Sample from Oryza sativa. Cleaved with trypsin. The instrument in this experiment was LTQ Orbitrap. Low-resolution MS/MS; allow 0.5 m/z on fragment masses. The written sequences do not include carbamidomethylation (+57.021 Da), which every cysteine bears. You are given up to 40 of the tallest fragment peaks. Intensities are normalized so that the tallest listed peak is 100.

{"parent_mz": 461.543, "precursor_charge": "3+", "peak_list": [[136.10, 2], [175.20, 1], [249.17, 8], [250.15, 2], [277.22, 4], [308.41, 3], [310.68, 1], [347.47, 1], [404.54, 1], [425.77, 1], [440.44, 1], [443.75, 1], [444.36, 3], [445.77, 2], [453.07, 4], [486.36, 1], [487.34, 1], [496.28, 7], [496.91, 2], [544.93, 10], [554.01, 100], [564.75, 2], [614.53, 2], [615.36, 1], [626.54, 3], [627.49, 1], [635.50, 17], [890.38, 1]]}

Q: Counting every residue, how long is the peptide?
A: 11 amino acid residues.

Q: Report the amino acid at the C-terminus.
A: Residue: arginine (R).

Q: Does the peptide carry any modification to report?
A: No modification to report.

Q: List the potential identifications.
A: LYDTCDGFHVR
Estimated probability: 99%

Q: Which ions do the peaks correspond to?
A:
554.01 y9^2
635.50 y10^2
544.93 y9-H2O^2
249.17 a2
496.28 y8^2
277.22 b2
308.41 y5^2
626.54 y10-H2O^2
136.10 imm Y

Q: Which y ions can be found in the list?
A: y5, y8, y9 and y10.

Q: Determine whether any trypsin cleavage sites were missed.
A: None.

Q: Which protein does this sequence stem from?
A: UvrD-like helicase ATP-binding domain-containing protein (OsJ_16025, B9FCA3), residues 691 to 701 (shared; other genes: 2).

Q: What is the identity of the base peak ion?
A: m/z: 554.01 | Ion: y9^2 | Description: the last 9 residues (DTCDGFHVR), charge 2+